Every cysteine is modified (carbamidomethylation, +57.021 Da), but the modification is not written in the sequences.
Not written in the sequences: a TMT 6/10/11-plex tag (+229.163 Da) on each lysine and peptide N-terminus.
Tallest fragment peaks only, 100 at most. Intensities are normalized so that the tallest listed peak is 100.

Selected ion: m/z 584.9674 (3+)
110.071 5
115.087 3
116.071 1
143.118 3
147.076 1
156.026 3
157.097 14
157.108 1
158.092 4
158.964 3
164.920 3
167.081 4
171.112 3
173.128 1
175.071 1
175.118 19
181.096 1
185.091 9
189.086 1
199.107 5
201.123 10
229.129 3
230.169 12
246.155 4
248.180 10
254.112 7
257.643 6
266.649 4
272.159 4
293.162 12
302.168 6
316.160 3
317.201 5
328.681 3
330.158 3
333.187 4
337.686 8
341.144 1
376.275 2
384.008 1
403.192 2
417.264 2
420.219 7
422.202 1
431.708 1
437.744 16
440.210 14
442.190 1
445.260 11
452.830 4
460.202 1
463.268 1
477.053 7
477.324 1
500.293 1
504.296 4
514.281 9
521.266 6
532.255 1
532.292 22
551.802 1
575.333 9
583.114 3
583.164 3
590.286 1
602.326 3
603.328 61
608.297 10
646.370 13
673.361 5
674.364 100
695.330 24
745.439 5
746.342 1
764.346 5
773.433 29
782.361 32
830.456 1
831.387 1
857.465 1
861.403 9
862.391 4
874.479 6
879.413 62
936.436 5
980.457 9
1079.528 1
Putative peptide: SQSAAVTPSSSTSSAR
Match confidence: 99%
Other possibilities: none
Modifications: only the fixed ones; Molecular formula: C67[13C]4H122N21[15N]O29; Calculated monoisotopic mass: 1751.8853 Da; Explained intensity: 80%; Bond coverage: 15 of 15; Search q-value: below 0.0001; Observed mass: 1751.880 Da; Order taken from the database: none
Peak labels: 175.118 -> y1+; 246.155 -> y2+; 333.187 -> y3+; 420.219 -> y4+; 521.266 -> y5+; 608.297 -> y6+; 695.330 -> y7+; 782.361 -> y8+; 879.413 -> y9+; 440.210 -> y9++; 980.457 -> y10+; 1079.528 -> y11+; 317.201 -> b1+; 445.260 -> b2+; 532.292 -> b3+; 603.328 -> b4+; 674.364 -> b5+; 773.433 -> b6+; 874.479 -> b7+; 157.108 -> y1-H2O+; 158.092 -> y1-NH3+; 229.129 -> y2-NH3+; 316.160 -> y3-NH3+; 403.192 -> y4-NH3+; 590.286 -> y6-H2O+; 764.346 -> y8-H2O+; 861.403 -> y9-H2O+; 862.391 -> y9-NH3+; 514.281 -> b3-H2O+; 417.264 -> a2+; 504.296 -> a3+; 575.333 -> a4+; 646.370 -> a5+; 745.439 -> a6+; 143.118 -> internal AV-CO; 147.076 -> internal SS-CO; 157.097 -> internal PS-CO; 167.081 -> internal PS-H2O; 171.112 -> internal AV; 173.128 -> internal VT-CO; 175.071 -> internal SS; 181.096 -> internal TP-H2O; 185.091 -> internal PS; 189.086 -> internal ST; 199.107 -> internal TP; 201.123 -> internal VT; 272.159 -> internal AVT; 460.202 -> internal PSSST; 230.169 -> whole tag

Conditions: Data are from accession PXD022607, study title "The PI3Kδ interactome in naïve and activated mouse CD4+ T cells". Organism of origin: Mus musculus. Sample conditions: material: CD4+ T cell blasts; extract: streptavidin affinity purification; mixed: p110δ-AviTag vs control pull-down, unstimulated vs TCR-stimulated. enzyme=trypsin. Precursors were fragmented using HCD; instrument: Q Exactive Plus.